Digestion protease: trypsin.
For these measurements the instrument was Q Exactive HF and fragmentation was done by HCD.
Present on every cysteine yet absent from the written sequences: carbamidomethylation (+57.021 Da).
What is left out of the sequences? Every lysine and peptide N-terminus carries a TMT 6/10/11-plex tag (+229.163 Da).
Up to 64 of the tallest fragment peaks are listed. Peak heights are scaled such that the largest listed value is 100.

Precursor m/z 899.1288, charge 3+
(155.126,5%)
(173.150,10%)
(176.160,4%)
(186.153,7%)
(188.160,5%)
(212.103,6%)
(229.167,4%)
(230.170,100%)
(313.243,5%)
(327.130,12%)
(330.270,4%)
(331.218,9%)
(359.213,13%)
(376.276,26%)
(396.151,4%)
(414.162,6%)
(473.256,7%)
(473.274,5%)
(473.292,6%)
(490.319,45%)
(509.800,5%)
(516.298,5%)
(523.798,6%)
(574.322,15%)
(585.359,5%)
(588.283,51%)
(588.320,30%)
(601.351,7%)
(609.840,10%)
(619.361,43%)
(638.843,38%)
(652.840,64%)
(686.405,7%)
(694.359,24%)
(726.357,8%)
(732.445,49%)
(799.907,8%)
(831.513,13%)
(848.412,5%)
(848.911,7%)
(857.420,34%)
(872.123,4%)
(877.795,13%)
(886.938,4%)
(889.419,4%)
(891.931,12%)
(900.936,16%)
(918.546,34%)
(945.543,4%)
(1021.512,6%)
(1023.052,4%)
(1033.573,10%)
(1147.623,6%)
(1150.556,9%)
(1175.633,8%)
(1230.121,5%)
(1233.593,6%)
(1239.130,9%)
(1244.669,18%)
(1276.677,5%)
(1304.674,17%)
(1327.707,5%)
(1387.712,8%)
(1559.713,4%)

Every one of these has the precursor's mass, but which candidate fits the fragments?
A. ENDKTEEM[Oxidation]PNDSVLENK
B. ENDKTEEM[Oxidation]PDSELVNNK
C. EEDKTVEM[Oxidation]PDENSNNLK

A: ENDKTEEM[Oxidation]PNDSVLENK.

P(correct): 0.99
Matched peaks: [(212.103, "internal-PN"), (230.170, "cleaved tag"), (327.130, "internal-PND"), (331.218, "a1"), (359.213, "b1"), (376.276, "y1"), (414.162, "internal-PNDS"), (473.256, "b2"), (473.274, "b4^2"), (473.292, "y2-NH3"), (490.319, "y2"), (523.798, "b5^2"), (588.283, "b3"), (588.320, "b6^2"), (601.351, "y3-H2O"), (619.361, "y3"), (652.840, "b7^2"), (726.357, "b8^2"), (732.445, "y4"), (831.513, "y5"), (877.795, "precursor-CH4SO^3"), (889.419, "b11^2"), (918.546, "y6"), (945.543, "b4"), (1033.573, "y7"), (1147.623, "y8"), (1175.633, "b6"), (1244.669, "y9"), (1276.677, "a7"), (1304.674, "b7"), (1327.707, "y10-CH4SO"), (1387.712, "b8-CH4SO")]